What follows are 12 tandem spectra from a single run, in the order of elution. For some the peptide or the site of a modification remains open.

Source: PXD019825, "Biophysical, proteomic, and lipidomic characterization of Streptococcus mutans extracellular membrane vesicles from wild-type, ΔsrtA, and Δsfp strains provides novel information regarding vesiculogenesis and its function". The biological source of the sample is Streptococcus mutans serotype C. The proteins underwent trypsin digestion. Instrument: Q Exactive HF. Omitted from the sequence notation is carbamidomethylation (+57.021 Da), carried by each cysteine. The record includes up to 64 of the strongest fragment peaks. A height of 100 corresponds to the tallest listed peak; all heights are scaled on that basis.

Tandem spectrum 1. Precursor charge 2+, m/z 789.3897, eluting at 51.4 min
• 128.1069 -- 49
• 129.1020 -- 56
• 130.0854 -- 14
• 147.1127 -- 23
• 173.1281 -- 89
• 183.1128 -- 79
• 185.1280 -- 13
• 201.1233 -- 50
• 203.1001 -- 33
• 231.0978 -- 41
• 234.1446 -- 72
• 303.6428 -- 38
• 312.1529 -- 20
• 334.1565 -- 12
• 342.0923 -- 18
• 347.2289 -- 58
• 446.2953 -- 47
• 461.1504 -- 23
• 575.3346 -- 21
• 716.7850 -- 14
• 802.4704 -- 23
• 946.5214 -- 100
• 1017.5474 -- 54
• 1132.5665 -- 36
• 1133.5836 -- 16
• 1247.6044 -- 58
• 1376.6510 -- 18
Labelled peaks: 147.1127 -> y1; 234.1446 -> y2; 347.2289 -> y3; 446.2953 -> y4; 575.3346 -> y5; 802.4704 -> y7; 946.5214 -> y9; 1017.5474 -> y10; 1132.5665 -> y11; 1247.6044 -> y12; 1376.6510 -> y13; 201.1233 -> b2; 129.1020 -> y1-H2O; 130.0854 -> y1-NH3; 183.1128 -> b2-H2O; 312.1529 -> b3-H2O; 173.1281 -> a2; 231.0978 -> internal-TE; 461.1504 -> internal-TEDD
Plausible peptides:
1) VTEDDAGSNLEVLSK at M+1 | almost certain, 99%
Molecular formula: C65H109N17O28 | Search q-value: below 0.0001

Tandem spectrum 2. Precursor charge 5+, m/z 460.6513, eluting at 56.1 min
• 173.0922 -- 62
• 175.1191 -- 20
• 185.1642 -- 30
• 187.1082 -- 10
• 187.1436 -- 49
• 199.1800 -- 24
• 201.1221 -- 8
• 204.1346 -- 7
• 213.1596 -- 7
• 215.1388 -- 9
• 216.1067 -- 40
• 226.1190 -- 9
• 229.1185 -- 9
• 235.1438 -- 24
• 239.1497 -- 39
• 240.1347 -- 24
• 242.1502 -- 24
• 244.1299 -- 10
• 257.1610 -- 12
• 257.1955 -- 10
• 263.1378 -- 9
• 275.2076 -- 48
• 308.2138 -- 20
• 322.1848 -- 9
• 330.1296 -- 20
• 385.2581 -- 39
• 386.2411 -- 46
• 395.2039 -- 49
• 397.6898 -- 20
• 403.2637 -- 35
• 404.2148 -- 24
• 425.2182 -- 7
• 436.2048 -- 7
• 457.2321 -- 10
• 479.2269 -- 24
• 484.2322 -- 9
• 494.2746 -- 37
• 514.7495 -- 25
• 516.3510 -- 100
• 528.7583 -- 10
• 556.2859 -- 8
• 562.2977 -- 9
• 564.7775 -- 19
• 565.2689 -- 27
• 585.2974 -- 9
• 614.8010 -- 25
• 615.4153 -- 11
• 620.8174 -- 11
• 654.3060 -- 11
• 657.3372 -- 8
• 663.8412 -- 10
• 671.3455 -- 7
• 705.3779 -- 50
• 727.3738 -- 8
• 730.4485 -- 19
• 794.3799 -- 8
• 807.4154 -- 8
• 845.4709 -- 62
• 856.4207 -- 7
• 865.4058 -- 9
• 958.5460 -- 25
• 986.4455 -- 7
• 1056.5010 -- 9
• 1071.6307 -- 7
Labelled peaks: 275.2076 -> y2; 403.2637 -> y3; 516.3510 -> y4; 615.4153 -> y5; 308.2138 -> y5²⁺; 730.4485 -> y6; 845.4709 -> y7; 958.5460 -> y8; 1071.6307 -> y9; 173.0922 -> b2; 244.1299 -> b3; 565.2689 -> b10²⁺; 614.8010 -> b11²⁺; 671.3455 -> b12²⁺; 257.1955 -> y2-H2O; 385.2581 -> y3-H2O; 386.2411 -> y3-NH3; 226.1190 -> b3-H2O; 330.1296 -> internal-DDV; 457.2321 -> internal-IIDD
Plausible peptides:
1) TAADN(+0.98)KNIHYVIIDDVIQKK | about even, 50%
2) TAADNKN(+0.98)IHYVIIDDVIQKK | about even, 45%

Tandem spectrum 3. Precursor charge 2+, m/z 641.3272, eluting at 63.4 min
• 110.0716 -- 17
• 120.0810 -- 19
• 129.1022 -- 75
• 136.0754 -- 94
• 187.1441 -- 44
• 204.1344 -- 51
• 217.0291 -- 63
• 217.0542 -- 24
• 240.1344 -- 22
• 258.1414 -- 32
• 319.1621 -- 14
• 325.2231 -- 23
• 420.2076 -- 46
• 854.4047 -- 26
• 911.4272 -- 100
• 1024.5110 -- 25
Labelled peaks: 204.1344 -> y2; 319.1621 -> y3; 420.2076 -> y4; 854.4047 -> y8; 911.4272 -> y9; 1024.5110 -> y10; 258.1414 -> b3; 240.1344 -> b3-H2O; 129.1022 -> a2; 120.0810 -> immonium F
Plausible peptides:
1) VGTIGGFMVTN(+0.98)GK | almost certain, 99%
Molecular formula: C56H92N14O18S | Precursor mass error: -2.8 ppm | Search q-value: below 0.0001

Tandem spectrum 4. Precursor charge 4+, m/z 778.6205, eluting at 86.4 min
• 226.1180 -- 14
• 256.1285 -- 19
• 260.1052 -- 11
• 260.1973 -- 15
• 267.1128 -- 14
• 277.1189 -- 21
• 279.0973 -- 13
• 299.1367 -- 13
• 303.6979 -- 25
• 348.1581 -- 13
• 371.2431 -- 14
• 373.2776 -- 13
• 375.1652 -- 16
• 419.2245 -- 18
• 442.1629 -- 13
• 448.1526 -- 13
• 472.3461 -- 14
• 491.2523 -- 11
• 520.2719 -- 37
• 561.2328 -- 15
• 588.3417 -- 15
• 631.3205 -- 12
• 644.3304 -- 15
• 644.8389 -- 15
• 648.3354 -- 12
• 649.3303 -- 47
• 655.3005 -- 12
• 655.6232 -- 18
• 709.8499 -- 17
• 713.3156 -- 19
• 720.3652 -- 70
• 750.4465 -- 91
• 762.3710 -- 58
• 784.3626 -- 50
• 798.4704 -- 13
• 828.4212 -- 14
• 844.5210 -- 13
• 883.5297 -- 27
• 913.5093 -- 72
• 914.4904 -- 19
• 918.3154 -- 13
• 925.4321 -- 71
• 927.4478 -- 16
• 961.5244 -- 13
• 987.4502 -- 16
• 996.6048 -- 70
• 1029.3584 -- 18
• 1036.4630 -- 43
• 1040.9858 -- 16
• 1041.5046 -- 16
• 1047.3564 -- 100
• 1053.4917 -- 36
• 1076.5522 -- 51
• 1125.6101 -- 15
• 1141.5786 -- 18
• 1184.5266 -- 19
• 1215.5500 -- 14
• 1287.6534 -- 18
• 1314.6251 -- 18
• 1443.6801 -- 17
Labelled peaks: 713.3156 -> y5; 784.3626 -> y6; 588.3417 -> b6; 798.4704 -> b8; 961.5244 -> b9; 1287.6534 -> b11; 644.3304 -> b11²⁺; 925.4321 -> b16²⁺; 649.3303 -> y5-CH4SO; 348.1581 -> y5-H2O²⁺; 720.3652 -> y6-CH4SO
Plausible peptides:
1) KLTSSAPIYYYGFKDN(+0.98)DDFVAYDIM(+15.99)R at M+2 | about even, 40%
2) KLTSSAPIYYYGFKDNDDFVAYDIM(+15.99)R at M+3 | less likely, 20%
3) anything else | about even, 40%

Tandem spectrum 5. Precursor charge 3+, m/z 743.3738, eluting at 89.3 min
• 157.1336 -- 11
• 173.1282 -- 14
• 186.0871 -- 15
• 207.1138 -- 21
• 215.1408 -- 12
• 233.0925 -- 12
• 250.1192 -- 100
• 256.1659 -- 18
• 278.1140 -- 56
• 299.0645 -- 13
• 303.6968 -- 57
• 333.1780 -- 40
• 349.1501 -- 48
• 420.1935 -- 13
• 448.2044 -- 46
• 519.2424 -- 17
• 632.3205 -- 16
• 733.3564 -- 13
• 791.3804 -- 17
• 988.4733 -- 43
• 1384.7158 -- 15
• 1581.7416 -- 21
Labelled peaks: 333.1780 -> y3; 448.2044 -> y4; 519.2424 -> y5; 632.3205 -> y6; 1581.7416 -> y14; 791.3804 -> y14²⁺; 278.1140 -> b2; 349.1501 -> b3; 420.1935 -> b4; 250.1192 -> a2; 256.1659 -> internal-AAI
Plausible peptides:
1) NYAAILPTHEEGWLLAN(+0.98)GEK at M+1 | about even, 55%
2) anything else | about even, 45%

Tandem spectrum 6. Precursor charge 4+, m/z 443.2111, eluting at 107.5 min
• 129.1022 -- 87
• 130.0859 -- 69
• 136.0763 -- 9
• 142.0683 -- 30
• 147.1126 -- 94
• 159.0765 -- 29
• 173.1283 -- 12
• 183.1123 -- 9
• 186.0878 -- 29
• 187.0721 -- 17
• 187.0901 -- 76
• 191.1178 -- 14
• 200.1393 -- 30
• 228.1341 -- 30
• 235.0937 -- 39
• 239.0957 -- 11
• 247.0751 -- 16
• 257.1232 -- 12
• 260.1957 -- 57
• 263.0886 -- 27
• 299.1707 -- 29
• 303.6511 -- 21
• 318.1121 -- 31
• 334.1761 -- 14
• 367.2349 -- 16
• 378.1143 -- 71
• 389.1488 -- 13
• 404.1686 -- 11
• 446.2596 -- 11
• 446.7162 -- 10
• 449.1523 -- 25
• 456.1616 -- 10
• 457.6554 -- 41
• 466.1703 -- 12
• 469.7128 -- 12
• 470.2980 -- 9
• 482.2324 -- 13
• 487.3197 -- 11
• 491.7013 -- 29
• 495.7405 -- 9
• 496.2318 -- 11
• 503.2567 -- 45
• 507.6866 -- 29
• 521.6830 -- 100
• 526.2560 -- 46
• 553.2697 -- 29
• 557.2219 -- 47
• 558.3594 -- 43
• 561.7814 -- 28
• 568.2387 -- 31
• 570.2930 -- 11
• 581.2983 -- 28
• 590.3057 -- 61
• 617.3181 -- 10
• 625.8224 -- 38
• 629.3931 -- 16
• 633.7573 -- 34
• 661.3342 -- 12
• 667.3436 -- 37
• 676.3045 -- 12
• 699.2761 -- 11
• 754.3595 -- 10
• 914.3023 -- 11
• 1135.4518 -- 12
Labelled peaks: 147.1126 -> y1; 260.1957 -> y2; 487.3197 -> y4; 558.3594 -> y5; 629.3931 -> y6; 590.3057 -> y11²⁺; 625.8224 -> y12²⁺; 661.3342 -> y13²⁺; 263.0886 -> b2; 378.1143 -> b3; 449.1523 -> b4; 914.3023 -> b9; 129.1022 -> y1-H2O; 130.0859 -> y1-NH3; 470.2980 -> y4-NH3; 503.2567 -> y9-H2O²⁺; 581.2983 -> y11-H2O²⁺; 617.3181 -> y12-NH3²⁺; 235.0937 -> a2; 228.1341 -> internal-AGV; 257.1232 -> internal-AAN; 299.1707 -> internal-QVA; 318.1121 -> internal-MDA; 389.1488 -> internal-MDAA
Plausible peptides:
1) MMDAAAGVEQVAANIIK with a calcium ion in place of two protons (+37.947 Da) (unlocalised) | highly likely, 90%

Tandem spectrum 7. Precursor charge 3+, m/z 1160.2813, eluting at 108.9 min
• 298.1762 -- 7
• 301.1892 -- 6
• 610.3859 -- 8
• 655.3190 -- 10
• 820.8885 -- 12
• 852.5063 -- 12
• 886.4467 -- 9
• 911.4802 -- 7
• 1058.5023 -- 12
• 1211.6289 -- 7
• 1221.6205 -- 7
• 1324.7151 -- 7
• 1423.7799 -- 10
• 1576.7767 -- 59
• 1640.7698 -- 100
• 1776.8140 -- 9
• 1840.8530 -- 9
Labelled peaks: 886.4467 -> y8; 1058.5023 -> y10; 1640.7698 -> y15; 820.8885 -> y15²⁺; 1840.8530 -> y17; 301.1892 -> b3; 610.3859 -> b6; 852.5063 -> b8; 1211.6289 -> b11; 1324.7151 -> b12; 1423.7799 -> b13; 1221.6205 -> y12-CH4SO
Plausible peptides:
1) TAKPVILEPMMLVTITVPEENLGDVM(+15.99)GHVTAR at M+1 | highly likely, 90%
Molecular formula: C152H257N39O47S3 | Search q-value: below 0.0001

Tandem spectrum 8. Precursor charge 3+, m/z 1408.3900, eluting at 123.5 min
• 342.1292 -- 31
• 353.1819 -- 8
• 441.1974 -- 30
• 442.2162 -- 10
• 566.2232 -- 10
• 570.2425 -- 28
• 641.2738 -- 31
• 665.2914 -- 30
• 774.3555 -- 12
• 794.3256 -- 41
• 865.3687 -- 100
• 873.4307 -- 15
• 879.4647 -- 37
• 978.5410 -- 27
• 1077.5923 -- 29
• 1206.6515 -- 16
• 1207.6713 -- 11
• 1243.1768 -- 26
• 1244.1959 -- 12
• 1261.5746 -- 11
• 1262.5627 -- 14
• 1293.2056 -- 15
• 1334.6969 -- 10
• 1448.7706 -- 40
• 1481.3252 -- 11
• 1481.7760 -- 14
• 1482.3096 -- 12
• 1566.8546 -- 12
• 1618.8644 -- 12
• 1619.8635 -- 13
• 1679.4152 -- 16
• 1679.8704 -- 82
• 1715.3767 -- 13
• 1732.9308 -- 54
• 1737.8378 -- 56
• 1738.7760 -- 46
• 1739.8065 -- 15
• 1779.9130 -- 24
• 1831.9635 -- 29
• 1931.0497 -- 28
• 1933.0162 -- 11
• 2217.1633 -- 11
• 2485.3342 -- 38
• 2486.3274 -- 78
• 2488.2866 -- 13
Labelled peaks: nothing assigned
Plausible peptides: none found

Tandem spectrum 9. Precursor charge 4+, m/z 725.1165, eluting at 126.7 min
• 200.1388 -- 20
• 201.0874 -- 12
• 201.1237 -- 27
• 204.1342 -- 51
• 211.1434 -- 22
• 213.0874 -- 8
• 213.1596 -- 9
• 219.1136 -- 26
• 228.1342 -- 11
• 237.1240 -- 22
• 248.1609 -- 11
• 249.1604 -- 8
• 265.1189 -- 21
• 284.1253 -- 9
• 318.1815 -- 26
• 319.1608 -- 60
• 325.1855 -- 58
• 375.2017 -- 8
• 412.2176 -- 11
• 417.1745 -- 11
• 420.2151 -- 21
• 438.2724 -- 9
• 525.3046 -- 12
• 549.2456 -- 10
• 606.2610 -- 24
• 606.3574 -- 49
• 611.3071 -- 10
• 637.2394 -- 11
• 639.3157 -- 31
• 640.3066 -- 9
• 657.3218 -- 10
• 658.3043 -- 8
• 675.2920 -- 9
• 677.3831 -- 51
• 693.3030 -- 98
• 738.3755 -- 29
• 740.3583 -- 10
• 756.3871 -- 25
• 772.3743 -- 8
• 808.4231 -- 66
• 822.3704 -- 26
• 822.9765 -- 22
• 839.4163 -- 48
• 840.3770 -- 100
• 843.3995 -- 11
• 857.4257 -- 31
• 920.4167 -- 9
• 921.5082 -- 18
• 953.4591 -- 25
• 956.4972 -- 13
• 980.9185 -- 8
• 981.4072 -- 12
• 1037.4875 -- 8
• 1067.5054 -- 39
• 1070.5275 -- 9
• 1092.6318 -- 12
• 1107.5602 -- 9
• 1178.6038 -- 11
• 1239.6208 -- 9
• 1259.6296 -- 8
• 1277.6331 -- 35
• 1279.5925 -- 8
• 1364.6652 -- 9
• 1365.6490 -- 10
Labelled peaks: 204.1342 -> y2; 319.1608 -> y3; 549.2456 -> y5; 606.2610 -> y6; 693.3030 -> y7; 840.3770 -> y8; 953.4591 -> y9; 1067.5054 -> y10; 1277.6331 -> y12; 639.3157 -> y12²⁺; 1364.6652 -> y13; 657.3218 -> b6; 756.3871 -> b7; 857.4257 -> b8; 956.4972 -> b9; 675.2920 -> y7-H2O; 822.3704 -> y8-H2O; 1259.6296 -> y12-H2O; 738.3755 -> b7-H2O; 839.4163 -> b8-H2O; 420.2151 -> b8-H2O²⁺; 1239.6208 -> b12-H2O; 200.1388 -> internal-IN-CO; 201.0874 -> internal-AE; 201.1237 -> internal-VT; 211.1434 -> internal-PI; 213.1596 -> internal-LV; 228.1342 -> internal-IN; 237.1240 -> internal-TY-CO; 265.1189 -> internal-TY; 325.1855 -> internal-PIN; 375.2017 -> internal-NLF; 412.2176 -> internal-SPIN; 438.2724 -> internal-PINL
Plausible peptides:
1) ENKGDLVTVAETYISPINLFSGTEN(+0.98)GK | almost certain, 98%
Molecular formula: C127H201N31O46 | Precursor mass error: +0.9 ppm | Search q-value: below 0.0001

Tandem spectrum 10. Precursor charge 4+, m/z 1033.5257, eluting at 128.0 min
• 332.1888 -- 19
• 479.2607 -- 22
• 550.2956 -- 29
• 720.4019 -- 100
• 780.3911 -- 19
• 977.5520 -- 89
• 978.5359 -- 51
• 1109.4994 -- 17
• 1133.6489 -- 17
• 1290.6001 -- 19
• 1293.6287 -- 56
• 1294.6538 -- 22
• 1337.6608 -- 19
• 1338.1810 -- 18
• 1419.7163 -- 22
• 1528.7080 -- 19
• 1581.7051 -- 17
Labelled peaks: 332.1888 -> y3; 479.2607 -> y4; 550.2956 -> y5; 720.4019 -> y7; 977.5520 -> y10; 1133.6489 -> y12; 1337.6608 -> b24²⁺; 1293.6287 -> b23-NH3²⁺
Plausible peptides:
1) QTQVLYHQALQALDVTAEDHLIDAYCGVGSIGLAFANK at M+1 | about even, 55%
2) anything else | about even, 45%

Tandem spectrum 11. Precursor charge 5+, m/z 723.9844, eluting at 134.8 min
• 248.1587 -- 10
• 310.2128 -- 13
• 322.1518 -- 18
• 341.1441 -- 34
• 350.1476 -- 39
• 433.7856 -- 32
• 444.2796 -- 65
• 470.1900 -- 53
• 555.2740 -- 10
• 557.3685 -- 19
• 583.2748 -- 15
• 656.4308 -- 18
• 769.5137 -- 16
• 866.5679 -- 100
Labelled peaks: 248.1587 -> y2; 444.2796 -> y4; 557.3685 -> y5; 656.4308 -> y6; 769.5137 -> y7; 866.5679 -> y8; 433.7856 -> y8²⁺; 350.1476 -> b2; 322.1518 -> a2; 310.2128 -> internal-PLV; 341.1441 -> internal-PEN
Plausible peptides:
1) YWGEPIPIIHWEDGTSTALPENELPLVLPVTK at M+1 | about even, 55%
2) anything else | about even, 45%

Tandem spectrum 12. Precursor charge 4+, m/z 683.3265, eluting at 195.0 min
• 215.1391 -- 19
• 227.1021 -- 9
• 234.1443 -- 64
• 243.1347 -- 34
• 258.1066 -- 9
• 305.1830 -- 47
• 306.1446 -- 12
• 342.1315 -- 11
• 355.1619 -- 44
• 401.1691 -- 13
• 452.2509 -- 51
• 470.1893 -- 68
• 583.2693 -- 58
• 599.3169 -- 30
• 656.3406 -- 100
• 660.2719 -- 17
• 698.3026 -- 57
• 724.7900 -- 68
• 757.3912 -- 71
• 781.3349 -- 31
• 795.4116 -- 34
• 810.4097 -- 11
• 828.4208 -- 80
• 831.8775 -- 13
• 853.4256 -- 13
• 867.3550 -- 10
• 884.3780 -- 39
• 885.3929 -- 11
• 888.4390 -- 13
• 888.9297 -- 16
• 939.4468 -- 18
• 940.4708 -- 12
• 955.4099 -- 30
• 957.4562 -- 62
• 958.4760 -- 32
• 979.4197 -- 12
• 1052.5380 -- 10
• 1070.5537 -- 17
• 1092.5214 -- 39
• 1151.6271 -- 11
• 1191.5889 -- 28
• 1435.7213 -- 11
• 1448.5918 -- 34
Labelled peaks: 234.1443 -> y2; 305.1830 -> y3; 452.2509 -> y4; 599.3169 -> y5; 656.3406 -> y6; 757.3912 -> y7; 828.4208 -> y8; 957.4562 -> y9; 1070.5537 -> y10; 795.4116 -> y15²⁺; 888.4390 -> y17²⁺; 342.1315 -> b3; 470.1893 -> b4; 583.2693 -> b5; 698.3026 -> b6; 884.3780 -> b7; 955.4099 -> b8; 1448.5918 -> b13; 810.4097 -> y8-H2O; 939.4468 -> y9-H2O; 1052.5380 -> y10-H2O; 1151.6271 -> y11-H2O; 867.3550 -> b7-NH3; 215.1391 -> internal-LE-CO; 227.1021 -> internal-PE; 243.1347 -> internal-LE; 258.1066 -> internal-EQ; 306.1446 -> internal-TGF; 355.1619 -> internal-PEQ
Plausible peptides:
1) DPEQIDWAADGVEIVLEATGFFASK, carrying a sodium ion in place of a proton (+21.982 Da) at an undetermined site | highly likely, 90%